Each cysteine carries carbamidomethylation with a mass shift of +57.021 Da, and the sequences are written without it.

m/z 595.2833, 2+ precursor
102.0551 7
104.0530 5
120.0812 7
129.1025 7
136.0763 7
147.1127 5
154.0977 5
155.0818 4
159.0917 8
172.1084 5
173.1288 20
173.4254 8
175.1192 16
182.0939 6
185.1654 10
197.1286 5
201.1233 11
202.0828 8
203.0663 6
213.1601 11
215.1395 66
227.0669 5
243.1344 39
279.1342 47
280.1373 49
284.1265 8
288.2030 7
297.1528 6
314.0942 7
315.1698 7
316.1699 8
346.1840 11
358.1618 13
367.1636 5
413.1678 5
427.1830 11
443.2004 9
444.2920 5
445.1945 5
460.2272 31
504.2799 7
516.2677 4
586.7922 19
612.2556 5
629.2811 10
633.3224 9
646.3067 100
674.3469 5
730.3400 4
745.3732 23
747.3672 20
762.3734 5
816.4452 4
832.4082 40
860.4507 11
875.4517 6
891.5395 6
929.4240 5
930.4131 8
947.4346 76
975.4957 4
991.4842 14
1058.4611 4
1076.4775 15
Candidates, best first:
1) LEDSVWNGNR - near certain, 99%
Precursor mass error: -0.3 ppm
Explained intensity: 56%
Precursor neutral mass: 1188.552 Da
Order not fixed by the main ion series: G8-N9
Identified fragments: 102.06 [immonium E], 159.09 [immonium W], 175.12 [y1], 203.07 [int(DS)], 215.14 [a2], 243.13 [b2], 346.18 [y3], 358.16 [b3], 427.18 [b4-H2O], 443.20 [y4-NH3], 445.19 [b4], 460.23 [y4], 629.28 [y5-NH3], 646.31 [y5], 730.34 [b6], 745.37 [y6], 832.41 [y7], 929.42 [y8-H2O], 930.41 [y8-NH3], 947.43 [y8], 1058.46 [y9-H2O], 1076.48 [y9]

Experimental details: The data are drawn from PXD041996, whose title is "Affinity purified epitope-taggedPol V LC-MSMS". organism=Arabidopsis thaliana. Sample conditions: strain: T87 cell line; material: cultured cells; genotype: stably expressing 3xFLAG-10xHis-NRPE1 and GFP; extract: anti-FLAG affinity purified Pol V complex; medium: JPL3 medium. Cleavage enzyme: trypsin. Mass spectrometer: Q Exactive. Fragmentation method: HCD.